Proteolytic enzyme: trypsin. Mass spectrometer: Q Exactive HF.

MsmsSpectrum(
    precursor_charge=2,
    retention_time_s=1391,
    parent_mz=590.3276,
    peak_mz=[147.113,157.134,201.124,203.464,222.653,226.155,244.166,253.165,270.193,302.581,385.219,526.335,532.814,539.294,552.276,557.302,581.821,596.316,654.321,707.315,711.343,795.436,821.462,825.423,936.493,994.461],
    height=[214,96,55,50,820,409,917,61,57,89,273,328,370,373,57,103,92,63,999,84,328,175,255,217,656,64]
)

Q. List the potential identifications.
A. {"DLRPGN[Deamidated]GPKPK": 0.99}

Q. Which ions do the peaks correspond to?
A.
y1	147.113
a2	201.124
y2-H2O	226.155
y2	244.166
internal LR	270.193
b3	385.219
y5	526.335
y10^2+	532.814
b5	539.294
internal PGN[Deamidated]GPK	552.276
parent-NH3^2+	581.821
b6	654.321
b7	711.343
y8	795.436
b9	936.493

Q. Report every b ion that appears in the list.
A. b3, b5, b6, b7 and b9.